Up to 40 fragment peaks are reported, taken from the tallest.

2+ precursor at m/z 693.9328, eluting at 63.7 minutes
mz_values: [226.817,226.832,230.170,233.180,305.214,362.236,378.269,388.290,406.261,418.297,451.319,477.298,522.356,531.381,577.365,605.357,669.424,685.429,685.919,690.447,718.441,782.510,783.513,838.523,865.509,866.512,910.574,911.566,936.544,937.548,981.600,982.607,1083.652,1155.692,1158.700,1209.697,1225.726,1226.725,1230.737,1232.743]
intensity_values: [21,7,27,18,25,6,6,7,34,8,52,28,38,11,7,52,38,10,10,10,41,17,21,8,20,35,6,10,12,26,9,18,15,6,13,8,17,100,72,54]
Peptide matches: {"[TMTpro]-TAQLFAK[TMTpro]": "confident"}
Monoisotopic mass: 1385.8528 Da; Precursor error: -1.2 ppm; Intensity explained: 43%; Bond coverage: 6 of 6; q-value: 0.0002; Measured neutral mass: 1385.851 Da; Order not shown by the fragments: none
Matched peaks: intact tag (305.21) | a1 (378.27) | b1 (406.26) | y1 (451.32) | b2 (477.30) | y2 (522.36) | a3 (577.37) | b3 (605.36) | y3 (669.42) | a4 (690.45) | b4 (718.44) | y4 (782.51) | b5 (865.51) | y5 (910.57) | b6 (936.54) | y6 (981.60)

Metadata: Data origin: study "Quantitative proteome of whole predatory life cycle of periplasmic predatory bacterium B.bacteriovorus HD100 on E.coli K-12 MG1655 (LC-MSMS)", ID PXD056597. The sample is from Bdellovibrio bacteriovorus HD100. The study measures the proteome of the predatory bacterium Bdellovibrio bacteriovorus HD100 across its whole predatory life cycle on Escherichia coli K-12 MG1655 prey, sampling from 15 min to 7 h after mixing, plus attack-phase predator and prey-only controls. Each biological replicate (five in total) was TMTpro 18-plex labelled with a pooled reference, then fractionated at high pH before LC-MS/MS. Sample conditions: strain: HD100 and K-12 MG1655; material: cell pellet; genotype: wild type; medium: Ca/HEPES buffer. Proteolysis was carried out with trypsin. Source instrument: Orbitrap Fusion Lumos.